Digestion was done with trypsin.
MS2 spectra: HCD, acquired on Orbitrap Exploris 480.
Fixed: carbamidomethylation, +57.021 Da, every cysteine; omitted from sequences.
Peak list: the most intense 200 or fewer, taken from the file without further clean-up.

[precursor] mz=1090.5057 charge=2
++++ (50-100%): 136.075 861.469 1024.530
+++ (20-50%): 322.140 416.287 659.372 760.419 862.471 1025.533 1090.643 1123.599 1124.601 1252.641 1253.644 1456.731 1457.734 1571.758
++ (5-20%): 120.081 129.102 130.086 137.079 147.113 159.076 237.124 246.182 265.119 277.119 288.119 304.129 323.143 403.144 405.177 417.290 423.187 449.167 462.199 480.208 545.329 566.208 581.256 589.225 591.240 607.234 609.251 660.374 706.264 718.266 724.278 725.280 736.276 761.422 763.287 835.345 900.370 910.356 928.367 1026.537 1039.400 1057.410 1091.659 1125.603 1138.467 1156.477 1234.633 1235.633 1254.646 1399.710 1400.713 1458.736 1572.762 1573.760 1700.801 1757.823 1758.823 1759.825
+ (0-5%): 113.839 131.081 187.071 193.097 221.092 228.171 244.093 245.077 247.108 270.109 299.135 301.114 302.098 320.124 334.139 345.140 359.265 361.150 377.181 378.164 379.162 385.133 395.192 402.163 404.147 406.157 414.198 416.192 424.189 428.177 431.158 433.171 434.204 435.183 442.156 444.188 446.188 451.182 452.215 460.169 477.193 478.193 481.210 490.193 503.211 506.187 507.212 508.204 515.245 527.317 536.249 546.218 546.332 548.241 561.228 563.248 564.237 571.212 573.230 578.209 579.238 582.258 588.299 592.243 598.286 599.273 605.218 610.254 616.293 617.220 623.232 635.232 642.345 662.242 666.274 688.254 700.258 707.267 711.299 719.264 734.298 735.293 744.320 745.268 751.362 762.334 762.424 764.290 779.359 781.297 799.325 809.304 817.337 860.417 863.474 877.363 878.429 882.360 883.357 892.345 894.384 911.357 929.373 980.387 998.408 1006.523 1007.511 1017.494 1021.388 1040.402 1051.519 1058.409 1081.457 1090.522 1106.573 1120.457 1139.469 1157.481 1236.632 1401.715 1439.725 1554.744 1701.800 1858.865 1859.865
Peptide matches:
1. TGYTGEDGFEVYTTNEGIVK (prob. 0.99)
Elemental formula: C96H142N22O36
Share of listed intensity explained: 82%
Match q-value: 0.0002
Residues whose order the peaks leave open: T1-G2
Peaks accounted for: 147.113 -> y1; 246.182 -> y2; 359.265 -> y3; 416.287 -> y4; 545.329 -> y5; 659.372 -> y6; 760.419 -> y7; 861.469 -> y8; 1024.530 -> y9; 1123.599 -> y10; 1252.641 -> y11; 1399.710 -> y12; 1456.731 -> y13; 1571.758 -> y14; 1700.801 -> y15; 1757.823 -> y16; 1858.865 -> y17; 159.076 -> b2; 322.140 -> b3; 423.187 -> b4; 480.208 -> b5; 609.251 -> b6; 724.278 -> b7; 781.297 -> b8; 928.367 -> b9; 1057.410 -> b10; 1156.477 -> b11; 129.102 -> y1-H2O; 130.086 -> y1-NH3; 228.171 -> y2-H2O; 527.317 -> y5-H2O; 642.345 -> y6-NH3; 1006.523 -> y9-H2O; 1007.511 -> y9-NH3; 1106.573 -> y10-NH3; 1234.633 -> y11-H2O; 1554.744 -> y14-NH3; 304.129 -> b3-H2O; 405.177 -> b4-H2O; 462.199 -> b5-H2O; 591.240 -> b6-H2O; 706.264 -> b7-H2O; 763.287 -> b8-H2O; 910.356 -> b9-H2O; 1039.400 -> b10-H2O; 1138.467 -> b11-H2O; 131.081 -> a2; 395.192 -> a4; 452.215 -> a5; 581.256 -> a6; 900.370 -> a9; 187.071 -> int GE; 193.097 -> int GY-CO; 221.092 -> int GY; 237.124 -> int YT-CO; 244.093 -> int NE; 245.077 -> int ED; 247.108 -> int YT-H2O; 265.119 -> int YT; 270.109 -> int TGE-H2O; 277.119 -> int FE; 288.119 -> int TGE; 301.114 -> int NEG; 302.098 -> int GED; 320.124 -> int DGF; 334.139 -> int GFE; 345.140 -> int TNE; 379.162 -> int GYTG; 402.163 -> int TNEG; 403.144 -> int TGED; 414.198 -> int NEGI; 446.188 -> int TTNE; 449.167 -> int EDGF; 451.182 -> int YTGE; 120.081 -> imm. F; 136.075 -> imm. Y; 137.079 -> imm. Y isotope; 323.143 -> b3 isotope; 404.147 -> int TGED isotope; 417.290 -> y4 isotope; 424.189 -> b4 isotope; 481.210 -> b5 isotope; 546.332 -> y5 isotope; 582.258 -> a6 isotope; 592.243 -> b6-H2O isotope; 610.254 -> b6 isotope; 660.374 -> y6 isotope; 707.267 -> b7-H2O isotope; 725.280 -> b7 isotope; 761.422 -> y7 isotope; 762.424 -> y7 2nd isotope; 764.290 -> b8-H2O isotope; 862.471 -> y8 isotope; 863.474 -> y8 2nd isotope; 911.357 -> b9-H2O isotope; 929.373 -> b9 isotope; 1025.533 -> y9 isotope; 1026.537 -> y9 2nd isotope; 1040.402 -> b10-H2O isotope; 1058.409 -> b10 isotope; 1124.601 -> y10 isotope; 1125.603 -> y10 2nd isotope; 1139.469 -> b11-H2O isotope; 1157.481 -> b11 isotope; 1235.633 -> y11-H2O isotope; 1236.632 -> y11-H2O 2nd isotope; 1253.644 -> y11 isotope; 1254.646 -> y11 2nd isotope; 1400.713 -> y12 isotope; 1401.715 -> y12 2nd isotope; 1457.734 -> y13 isotope; 1458.736 -> y13 2nd isotope; 1572.762 -> y14 isotope; 1573.760 -> y14 2nd isotope; 1701.800 -> y15 isotope; 1758.823 -> y16 isotope; 1759.825 -> y16 2nd isotope; 1859.865 -> y17 isotope